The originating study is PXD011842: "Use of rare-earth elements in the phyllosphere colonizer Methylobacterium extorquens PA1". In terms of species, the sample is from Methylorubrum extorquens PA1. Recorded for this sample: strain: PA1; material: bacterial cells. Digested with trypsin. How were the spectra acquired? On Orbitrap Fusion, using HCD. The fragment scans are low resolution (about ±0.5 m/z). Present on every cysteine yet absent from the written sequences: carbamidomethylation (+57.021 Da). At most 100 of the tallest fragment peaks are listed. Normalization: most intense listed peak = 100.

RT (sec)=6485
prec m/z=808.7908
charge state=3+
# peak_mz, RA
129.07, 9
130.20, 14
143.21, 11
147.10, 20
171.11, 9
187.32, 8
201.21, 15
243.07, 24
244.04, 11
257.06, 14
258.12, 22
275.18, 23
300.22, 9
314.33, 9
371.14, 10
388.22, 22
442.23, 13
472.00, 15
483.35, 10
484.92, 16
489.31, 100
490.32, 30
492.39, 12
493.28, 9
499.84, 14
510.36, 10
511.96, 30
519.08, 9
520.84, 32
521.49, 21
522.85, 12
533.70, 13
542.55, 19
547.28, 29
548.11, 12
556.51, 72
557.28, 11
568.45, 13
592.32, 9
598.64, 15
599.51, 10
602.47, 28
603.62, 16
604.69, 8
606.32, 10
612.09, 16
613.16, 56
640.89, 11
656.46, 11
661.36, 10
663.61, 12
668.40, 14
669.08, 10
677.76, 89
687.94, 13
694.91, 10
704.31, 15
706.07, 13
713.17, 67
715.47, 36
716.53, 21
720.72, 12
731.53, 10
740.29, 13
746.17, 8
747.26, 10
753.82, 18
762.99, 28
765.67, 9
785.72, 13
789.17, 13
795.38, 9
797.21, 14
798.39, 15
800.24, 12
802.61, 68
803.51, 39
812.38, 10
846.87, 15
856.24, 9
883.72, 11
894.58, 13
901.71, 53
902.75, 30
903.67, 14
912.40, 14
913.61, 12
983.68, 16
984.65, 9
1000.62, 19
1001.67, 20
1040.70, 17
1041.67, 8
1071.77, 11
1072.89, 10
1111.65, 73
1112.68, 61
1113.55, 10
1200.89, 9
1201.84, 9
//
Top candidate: SMIGHTLTAAGAIEAVVSLLTIQK
Reliability: 0.98
Mods: none
Chemical formula: C107H186N28O33S
Backbone bonds with an ion: 13 of 23
Residues whose order the peaks leave open: S1-G11
Matched peaks: y1 = 147.10, y2 = 275.18, y3 = 388.22, y4 = 489.31, y4 isotope = 490.32, b11++ = 520.84, b12++ = 556.51, y5 = 602.47, b13++ = 613.16, b14++ = 677.76, b15++ = 713.17, y6 = 715.47, y6 isotope = 716.53, y7 = 802.61, y7 isotope = 803.51, y8 = 901.71, y8 isotope = 902.75, y9-NH3 or b10 = 983.68, y9 = 1000.62, y10 = 1071.77, b12 = 1111.65, b12 isotope = 1112.68, y11 = 1200.89